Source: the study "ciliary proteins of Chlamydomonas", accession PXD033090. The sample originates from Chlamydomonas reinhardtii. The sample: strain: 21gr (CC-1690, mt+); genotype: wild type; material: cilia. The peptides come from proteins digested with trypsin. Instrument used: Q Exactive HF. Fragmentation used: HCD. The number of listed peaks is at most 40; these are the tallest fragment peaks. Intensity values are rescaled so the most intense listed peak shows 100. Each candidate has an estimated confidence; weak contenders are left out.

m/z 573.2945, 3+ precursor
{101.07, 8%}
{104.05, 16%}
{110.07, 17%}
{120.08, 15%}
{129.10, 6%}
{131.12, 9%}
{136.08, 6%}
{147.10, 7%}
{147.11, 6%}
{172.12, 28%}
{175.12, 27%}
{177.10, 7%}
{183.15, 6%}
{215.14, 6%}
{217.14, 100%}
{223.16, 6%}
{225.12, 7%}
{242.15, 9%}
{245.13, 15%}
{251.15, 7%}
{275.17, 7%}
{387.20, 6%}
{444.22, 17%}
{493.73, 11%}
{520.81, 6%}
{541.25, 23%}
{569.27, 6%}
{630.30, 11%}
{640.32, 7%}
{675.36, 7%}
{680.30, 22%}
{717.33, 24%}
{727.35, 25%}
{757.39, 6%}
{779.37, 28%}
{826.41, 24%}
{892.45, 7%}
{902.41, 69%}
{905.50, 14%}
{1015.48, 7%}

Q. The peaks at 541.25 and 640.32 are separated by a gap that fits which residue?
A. Difference 99.07, in line with valine (V) (residue mass 99.07).

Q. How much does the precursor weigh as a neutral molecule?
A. 1716.862 Da [(m/z − 1.00728) × 3].

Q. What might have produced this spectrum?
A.
1. HLADDQVIVSVGGHDR - 99%

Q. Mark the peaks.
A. 101.07 Q immonium | 110.07 H immonium | 175.12 y1 | 223.16 a2 | 251.15 b2 | 541.25 y5 | 640.32 y6 | 680.30 b6 | 727.35 y7 | 779.37 b7 | 826.41 y8 | 892.45 b8
Further peaks fit a co-eluting peptide: MIGQSWGPDR [z=2] - 245.13 b2 | 387.20 y3 | 444.22 y4 | 630.30 y5 | 717.33 y6 | 902.41 y8